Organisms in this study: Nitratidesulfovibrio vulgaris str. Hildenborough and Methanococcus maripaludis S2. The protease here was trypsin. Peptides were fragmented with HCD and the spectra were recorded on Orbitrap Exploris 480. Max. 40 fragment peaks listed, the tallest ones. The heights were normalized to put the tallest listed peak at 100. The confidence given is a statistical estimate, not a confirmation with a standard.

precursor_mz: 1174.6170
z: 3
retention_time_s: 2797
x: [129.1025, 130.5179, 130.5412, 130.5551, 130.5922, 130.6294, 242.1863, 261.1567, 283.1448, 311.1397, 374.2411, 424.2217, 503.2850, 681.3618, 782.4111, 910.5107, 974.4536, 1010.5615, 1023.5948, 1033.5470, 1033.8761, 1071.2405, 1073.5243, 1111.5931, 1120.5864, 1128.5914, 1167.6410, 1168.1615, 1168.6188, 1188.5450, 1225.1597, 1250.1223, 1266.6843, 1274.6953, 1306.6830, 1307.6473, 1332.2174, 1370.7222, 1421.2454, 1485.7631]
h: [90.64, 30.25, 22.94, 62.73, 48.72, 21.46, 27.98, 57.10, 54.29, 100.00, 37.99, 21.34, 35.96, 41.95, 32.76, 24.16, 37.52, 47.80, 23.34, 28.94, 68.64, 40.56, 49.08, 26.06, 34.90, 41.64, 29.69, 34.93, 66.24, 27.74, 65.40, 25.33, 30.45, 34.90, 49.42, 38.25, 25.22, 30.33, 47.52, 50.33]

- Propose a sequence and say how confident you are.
  YFIKETKLQDEIERILSNIDVNNNEELNK
Confidence: high, 99%
Also possible: none

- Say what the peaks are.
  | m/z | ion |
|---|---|
| 311.1397 | b2 |
| 129.1025 | y1-H2O |
| 1033.8761 | y26^3 iso1 |
| 1168.6188 | p-H2O^3 |
| 1225.1597 | b20^2 |
| 261.1567 | y2 |
| 283.1448 | a2 |
| 1485.7631 | y25^2 |
| 1306.6830 | y22^2 |
| 1073.5243 | y9 |
| 1010.5615 | b16^2 |
| 1421.2454 | y24^2 |
| 681.3618 | b5 |
| 1128.5914 | y19^2 |
| 1071.2405 | y27^3 |
| 374.2411 | y3 |
| 974.4536 | y8 |
| 503.2850 | y4 |
| 1274.6953 | b21^2 |
| 782.4111 | b6 |
| 1266.6843 | b10 |
| 1370.7222 | y23^2 |
| 1167.6410 | b19^2 |
| 1033.5470 | y26^3 |
| 242.1863 | int IK |
| 1188.5450 | y10 |
| 1250.1223 | y21^2 |
| 910.5107 | b7 |
| 1023.5948 | b8 |
| 424.2217 | b3 |